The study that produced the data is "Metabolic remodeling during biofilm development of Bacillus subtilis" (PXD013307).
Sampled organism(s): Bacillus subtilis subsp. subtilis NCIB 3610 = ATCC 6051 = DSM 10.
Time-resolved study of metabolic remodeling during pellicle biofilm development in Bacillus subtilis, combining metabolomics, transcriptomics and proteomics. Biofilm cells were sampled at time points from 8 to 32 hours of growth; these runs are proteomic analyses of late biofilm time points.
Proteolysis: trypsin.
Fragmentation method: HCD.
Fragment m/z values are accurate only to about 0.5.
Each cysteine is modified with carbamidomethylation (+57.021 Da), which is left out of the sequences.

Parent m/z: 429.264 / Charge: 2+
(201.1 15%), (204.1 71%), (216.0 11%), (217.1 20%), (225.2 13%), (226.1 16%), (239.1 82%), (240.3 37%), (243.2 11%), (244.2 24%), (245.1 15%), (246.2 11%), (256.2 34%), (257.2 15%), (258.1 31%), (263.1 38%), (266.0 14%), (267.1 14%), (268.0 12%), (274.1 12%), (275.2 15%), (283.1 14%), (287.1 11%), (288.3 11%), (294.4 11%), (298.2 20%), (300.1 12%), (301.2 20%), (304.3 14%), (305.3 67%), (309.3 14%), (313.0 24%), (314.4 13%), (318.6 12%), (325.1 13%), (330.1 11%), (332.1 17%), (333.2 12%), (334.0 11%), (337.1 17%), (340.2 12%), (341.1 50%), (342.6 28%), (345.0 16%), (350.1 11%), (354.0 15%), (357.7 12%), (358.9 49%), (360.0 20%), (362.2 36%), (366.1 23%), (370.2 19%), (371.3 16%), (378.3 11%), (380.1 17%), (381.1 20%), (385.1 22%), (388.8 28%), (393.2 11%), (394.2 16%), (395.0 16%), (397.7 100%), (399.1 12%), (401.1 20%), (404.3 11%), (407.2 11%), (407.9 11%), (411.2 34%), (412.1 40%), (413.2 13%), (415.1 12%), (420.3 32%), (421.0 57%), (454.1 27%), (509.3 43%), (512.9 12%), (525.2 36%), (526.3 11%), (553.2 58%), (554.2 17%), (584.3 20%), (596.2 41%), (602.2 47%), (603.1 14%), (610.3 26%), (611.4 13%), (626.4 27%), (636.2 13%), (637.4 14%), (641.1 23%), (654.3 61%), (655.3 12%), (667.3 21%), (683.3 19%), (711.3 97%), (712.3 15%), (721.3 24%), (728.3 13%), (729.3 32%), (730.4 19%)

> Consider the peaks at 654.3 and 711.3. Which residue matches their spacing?
Delta = 57.0; match: glycine (G) (residue mass 57.0).

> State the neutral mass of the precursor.
Neutral mass: 856.513 Da; formula: (m/z − 1.00728) × 2.

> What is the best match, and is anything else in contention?
VRPTVTGK (very high)

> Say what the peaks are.
y2 = 204.1; b2-NH3 = 239.1; b2 = 256.2; a3 = 325.1; y4 = 404.3; parent-H2O²⁺ = 420.3; b4 = 454.1; y6 = 602.2; y6 M+1 = 603.1; b6 = 654.3; b6 M+1 = 655.3; b7 = 711.3; b7 M+1 = 712.3

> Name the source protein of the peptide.
Protoheme IX farnesyltransferase 2 (ctaB2, P24009), residues 97 to 104.

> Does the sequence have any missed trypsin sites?
No.

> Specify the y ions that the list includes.
y2, y4 and y6.

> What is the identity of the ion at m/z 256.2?
The peak at m/z 256.2 is b2: the first 2 residues (VR), charge 1+.